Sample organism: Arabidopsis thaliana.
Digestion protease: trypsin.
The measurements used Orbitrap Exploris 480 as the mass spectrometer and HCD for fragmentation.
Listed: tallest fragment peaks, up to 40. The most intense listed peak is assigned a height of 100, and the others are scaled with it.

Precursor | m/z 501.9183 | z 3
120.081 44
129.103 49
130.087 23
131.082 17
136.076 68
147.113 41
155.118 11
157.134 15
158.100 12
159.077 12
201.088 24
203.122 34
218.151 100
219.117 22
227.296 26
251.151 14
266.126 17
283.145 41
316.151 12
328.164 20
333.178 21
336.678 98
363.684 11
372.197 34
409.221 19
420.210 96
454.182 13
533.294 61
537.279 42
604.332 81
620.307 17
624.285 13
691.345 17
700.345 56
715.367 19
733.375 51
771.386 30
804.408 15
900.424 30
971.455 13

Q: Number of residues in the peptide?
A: The peptide is 14 residues long.

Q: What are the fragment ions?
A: 147.113 y1 +K, 218.151 y2 +A, 333.178 y3 +D, 420.210 y4 +S, 533.294 y5 +L, 604.332 y6 +A, 733.375 y7 +E, 804.408 y8 +A, 159.077 b2 +AS, 409.221 b4 +LH, 537.279 b5 +Q, 700.345 b6 +Y, 771.386 b7 +A, 900.424 b8 +E, 971.455 b9 +A, 129.103 y1-H2O, 130.087 y1-NH3, 316.151 y3-NH3, 715.367 y7-H2O, 131.082 a2, 201.088 internal AE, 251.151 internal LH, 266.126 internal HQ, 136.076 imm. Y

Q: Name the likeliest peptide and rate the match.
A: ASLHQYAEALSDAK (99%)

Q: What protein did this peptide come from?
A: Hsp70-Hsp90 organizing protein 1 (HOP1, Q9LNB6), residues 47 to 60 (not unique: other genes encoding it, 1).

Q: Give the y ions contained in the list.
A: y1, y2, y3, y4, y5, y6, y7 and y8.